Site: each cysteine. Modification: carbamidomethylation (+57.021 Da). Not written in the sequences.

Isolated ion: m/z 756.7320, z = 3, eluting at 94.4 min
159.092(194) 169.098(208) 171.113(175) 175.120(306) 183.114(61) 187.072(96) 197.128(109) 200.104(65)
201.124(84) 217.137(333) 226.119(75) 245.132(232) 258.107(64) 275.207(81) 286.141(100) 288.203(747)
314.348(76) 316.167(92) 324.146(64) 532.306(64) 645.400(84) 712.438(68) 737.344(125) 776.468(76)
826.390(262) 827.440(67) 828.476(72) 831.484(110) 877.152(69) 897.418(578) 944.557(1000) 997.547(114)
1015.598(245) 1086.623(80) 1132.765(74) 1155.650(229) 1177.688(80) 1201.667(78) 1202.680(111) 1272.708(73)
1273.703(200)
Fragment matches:
| m/z | ion |
|---|---|
| 175.120 | y1 +R |
| 288.203 | y2 +L |
| 776.468 | y6 |
| 944.557 | y8 +PA |
| 1015.598 | y9 +A |
| 1086.623 | y10 +A |
| 1201.667 | y11 +D |
| 1272.708 | y12 +A |
| 324.146 | b2 +HW |
| 826.390 | b8 |
| 897.418 | b9 +A |
| 737.344 | b7-18 |
| 169.098 | int. AP |
| 171.113 | int. AV |
| 187.072 | int. AD |
| 258.107 | int. ADA |
| 286.141 | int. VAD |
| 316.167 | int. PAF |
| 159.092 | imm W |
| 1202.680 | y11 13C |
Best candidate: HWATATSAAVADAAPAFILDLR - near certain
Theoretical neutral mass: 2267.1699 Da
Error: +1.9 ppm
Share of listed intensity explained: 67%
Cleavages seen: 11 of 21
Order taken from the database: H1-W2, A3-A8, P15-A16, F17-D20

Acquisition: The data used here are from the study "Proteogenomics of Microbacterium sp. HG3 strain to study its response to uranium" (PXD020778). Sample organism: Microbacterium sp. Recorded for this sample: strain: HG3. Protease used: trypsin. The peptides were measured on Q Exactive HF.